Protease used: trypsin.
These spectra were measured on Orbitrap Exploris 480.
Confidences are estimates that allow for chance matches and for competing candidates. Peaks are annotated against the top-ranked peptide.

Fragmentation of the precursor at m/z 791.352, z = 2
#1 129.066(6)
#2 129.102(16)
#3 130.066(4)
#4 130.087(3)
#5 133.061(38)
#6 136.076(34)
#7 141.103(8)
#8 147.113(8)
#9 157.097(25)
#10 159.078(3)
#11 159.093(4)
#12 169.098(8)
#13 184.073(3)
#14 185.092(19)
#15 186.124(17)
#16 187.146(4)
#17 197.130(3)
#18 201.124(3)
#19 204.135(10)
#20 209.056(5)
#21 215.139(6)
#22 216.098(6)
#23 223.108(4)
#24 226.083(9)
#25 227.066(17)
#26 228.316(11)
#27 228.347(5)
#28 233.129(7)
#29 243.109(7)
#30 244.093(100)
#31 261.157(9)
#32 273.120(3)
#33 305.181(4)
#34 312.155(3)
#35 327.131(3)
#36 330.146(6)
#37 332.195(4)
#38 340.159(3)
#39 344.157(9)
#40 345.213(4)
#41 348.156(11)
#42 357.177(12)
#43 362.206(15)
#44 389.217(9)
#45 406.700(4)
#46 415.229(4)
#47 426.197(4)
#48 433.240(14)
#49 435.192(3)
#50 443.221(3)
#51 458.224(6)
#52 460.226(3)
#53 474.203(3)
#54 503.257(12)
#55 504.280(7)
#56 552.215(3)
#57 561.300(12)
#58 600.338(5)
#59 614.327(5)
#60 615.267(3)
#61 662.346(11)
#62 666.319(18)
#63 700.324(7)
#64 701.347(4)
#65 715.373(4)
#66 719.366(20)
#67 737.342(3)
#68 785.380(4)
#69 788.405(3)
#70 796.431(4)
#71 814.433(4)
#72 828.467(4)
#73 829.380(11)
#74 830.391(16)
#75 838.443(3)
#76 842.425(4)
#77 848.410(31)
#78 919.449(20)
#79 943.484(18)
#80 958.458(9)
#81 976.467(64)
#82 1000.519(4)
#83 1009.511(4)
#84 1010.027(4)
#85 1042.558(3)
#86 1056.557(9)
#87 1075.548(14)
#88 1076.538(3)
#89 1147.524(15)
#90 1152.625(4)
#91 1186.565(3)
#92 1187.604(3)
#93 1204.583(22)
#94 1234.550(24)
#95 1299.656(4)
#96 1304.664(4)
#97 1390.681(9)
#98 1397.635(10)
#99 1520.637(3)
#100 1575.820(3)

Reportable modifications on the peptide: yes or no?
No, nothing to report.

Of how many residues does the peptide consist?
15 residues.

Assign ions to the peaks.
y(1)-H2O = 129.102 | y(1)-NH3 = 130.087 | imm. Y = 136.076 | y(1) = 147.113 | a(2) = 157.097 | b(2) = 185.092 | y(2)-H2O = 186.124 | y(2) = 204.135 | internal NGA = 243.109 | y(3) = 261.157 | b(3)-H2O = 330.146 | y(4) = 332.195 | b(3) = 348.156 | y(5) = 389.217 | b(4) = 435.192 | b(5)-H2O = 474.203 | y(6) = 503.257 | y(7) = 666.319 | y(8) = 829.380 | y(9) = 976.467 | y(11) = 1147.524 | y(12) = 1234.550 | y(13) = 1397.635

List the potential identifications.
SPYSGNFYYNGAGGK
Chance of being right: 0.99
Alternatives: n/a

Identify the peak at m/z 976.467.
The annotation at m/z 976.467 is y(9), which stands for the last 9 residues (FYYNGAGGK), charge 1+.

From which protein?
Hemoglobin-haptoglobin-utilization protein (NCTC10529_01094, A0AAX2J343), residues 289 to 303.

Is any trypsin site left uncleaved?
None were missed.

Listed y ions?
y1, y2, y3, y4, y5, y6, y7, y8, y9, y11, y12 and y13.